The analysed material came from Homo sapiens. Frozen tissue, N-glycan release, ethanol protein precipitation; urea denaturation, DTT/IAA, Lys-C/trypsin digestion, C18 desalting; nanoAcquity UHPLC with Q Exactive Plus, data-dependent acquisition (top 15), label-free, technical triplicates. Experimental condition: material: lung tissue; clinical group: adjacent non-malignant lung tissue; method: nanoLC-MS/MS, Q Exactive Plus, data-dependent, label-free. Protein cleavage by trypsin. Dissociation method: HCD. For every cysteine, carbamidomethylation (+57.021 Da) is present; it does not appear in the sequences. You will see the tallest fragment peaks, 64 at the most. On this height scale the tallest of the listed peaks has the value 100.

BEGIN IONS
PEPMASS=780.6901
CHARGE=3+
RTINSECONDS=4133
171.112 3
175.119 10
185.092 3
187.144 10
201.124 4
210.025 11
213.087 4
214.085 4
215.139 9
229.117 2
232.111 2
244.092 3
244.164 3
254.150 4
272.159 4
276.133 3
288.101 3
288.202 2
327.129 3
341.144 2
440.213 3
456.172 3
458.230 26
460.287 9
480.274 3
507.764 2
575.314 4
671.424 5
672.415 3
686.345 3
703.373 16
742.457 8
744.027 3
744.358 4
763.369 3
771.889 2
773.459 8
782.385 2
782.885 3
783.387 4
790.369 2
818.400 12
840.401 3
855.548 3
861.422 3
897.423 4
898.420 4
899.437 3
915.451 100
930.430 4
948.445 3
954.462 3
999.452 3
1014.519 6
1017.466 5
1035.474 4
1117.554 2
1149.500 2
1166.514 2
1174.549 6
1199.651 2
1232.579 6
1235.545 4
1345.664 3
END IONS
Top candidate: GLTFQQN[Deamidated]ASSMCVPDQDTAIR
Est. probability: 0.50
Lower-ranked matches: GLTFQ[Deamidated]QNASSMCVPDQDTAIR 0.25; GLTFQQ[Deamidated]NASSMCVPDQDTAIR 0.25
Too few site-determining ions to place the modification firmly.
Neutral mass: 2339.048 Da
Peaks accounted for for the leading candidate:
y1	175.12
y2	288.20
y4	460.29
y5	575.31
y6	703.37
y7	818.40
y8	915.45
y8^2+	458.23
y9	1014.52
y9^2+	507.76
y10	1174.55
b2	171.11
b3	272.16
b7	790.37
b9	948.45
b10	1035.47
b11	1166.51
y6-NH3	686.35
y8-NH3	898.42
b3-H2O	254.15
b9-H2O	930.43
b10-H2O	1017.47
a3	244.16
int(PD-CO)	185.09
int(LT-CO)	187.14
int(PD)	213.09
int(LT)	215.14
int(QN[Deamidated])	244.09
int(FQ)	276.13
int(PDQ)	341.14
int(VPDQ)	440.21
int(PDQD)	456.17